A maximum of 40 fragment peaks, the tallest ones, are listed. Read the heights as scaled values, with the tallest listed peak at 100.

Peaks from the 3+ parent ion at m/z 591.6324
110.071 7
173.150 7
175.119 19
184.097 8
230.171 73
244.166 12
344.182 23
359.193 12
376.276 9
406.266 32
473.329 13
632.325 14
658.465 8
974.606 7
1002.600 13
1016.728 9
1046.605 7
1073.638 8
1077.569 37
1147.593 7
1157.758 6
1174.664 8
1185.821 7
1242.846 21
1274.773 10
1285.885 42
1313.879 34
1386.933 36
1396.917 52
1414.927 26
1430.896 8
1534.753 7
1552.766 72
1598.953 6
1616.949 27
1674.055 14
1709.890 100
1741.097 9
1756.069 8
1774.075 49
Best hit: (tmt)-GFM(ox)DGK(tmt)QAC(cam)ER (0.60)
Peak labels: 175.12: y1, 230.17: cleaved tag, 406.27: a2, 632.33: b4-CH4SO, 1046.61: b6-CH4SO, 1077.57: y7, 1174.66: b7-CH4SO

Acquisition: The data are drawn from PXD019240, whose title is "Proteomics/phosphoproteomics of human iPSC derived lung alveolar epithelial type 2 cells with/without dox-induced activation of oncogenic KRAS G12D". Biological source: Homo sapiens. Sample details: strain: iPSC line with NKX2-1 GFP and SFTPC tdTomato reporters; material: iPSC-derived alveolar epithelial type 2 cells; genotype: doxycycline-inducible KRAS G12D in AAVS1; extract: whole proteome; tmt mix: doxycycline vs vehicle. enzyme=trypsin. Measurements were performed with Q Exactive HF-X as the instrument. Charge deconvolution was applied to those fragments whose charge was readable.